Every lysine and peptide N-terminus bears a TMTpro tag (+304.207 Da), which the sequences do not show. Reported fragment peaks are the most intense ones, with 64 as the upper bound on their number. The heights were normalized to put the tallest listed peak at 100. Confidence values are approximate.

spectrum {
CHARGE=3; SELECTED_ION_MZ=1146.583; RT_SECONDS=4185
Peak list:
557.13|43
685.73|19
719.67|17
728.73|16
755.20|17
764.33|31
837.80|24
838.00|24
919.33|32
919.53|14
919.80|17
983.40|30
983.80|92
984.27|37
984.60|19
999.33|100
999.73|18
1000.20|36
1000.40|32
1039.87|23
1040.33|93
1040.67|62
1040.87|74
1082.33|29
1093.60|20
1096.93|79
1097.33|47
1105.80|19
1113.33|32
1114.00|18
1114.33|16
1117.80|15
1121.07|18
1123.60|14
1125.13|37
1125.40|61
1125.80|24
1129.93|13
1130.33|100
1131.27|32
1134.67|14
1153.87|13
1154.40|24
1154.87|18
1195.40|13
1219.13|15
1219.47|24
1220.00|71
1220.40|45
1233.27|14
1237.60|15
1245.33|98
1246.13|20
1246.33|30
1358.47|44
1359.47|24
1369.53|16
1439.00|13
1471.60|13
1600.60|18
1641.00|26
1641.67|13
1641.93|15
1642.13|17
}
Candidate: FNKDQQSAFYEILNMPNLN(+0.98)EEQR
P(correct): 0.35
Close rivals: FNKDQQSAFYEILN(+0.98)MPNLNEEQR (0.30); FNKDQQSAFYEILNMPN(+0.98)LNEEQR (0.15); FNKDQQSAFYEILNMPNLNEEQ(+0.98)R (0.10)
Protein's organism: Staphylococcus aureus
Fragment assignments, assuming the first: y10+ (1245.33), y11+ (1358.47), y12+ (1471.60), y13+ (1600.60), y20++ (1220.40), b4+ (1113.33), b4++ (557.13), b6+ (1369.53), b7++ (728.73), b8++ (764.33), b9++ (838.00), b10++ (919.33), b11++ (983.80), b12++ (1040.33), b13++ (1096.93), b15++ (1219.47), b19++ (1439.00), b14++ or y19-H2O++ (1153.87), y10+ 13C (1246.13), y11+ 13C (1359.47)

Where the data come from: The sample is from Homo sapiens. The enzyme used for digestion was trypsin. Acquisition details: instrument Orbitrap Fusion Lumos, fragmentation CID. Low-resolution MS/MS; allow 0.5 m/z on fragment masses.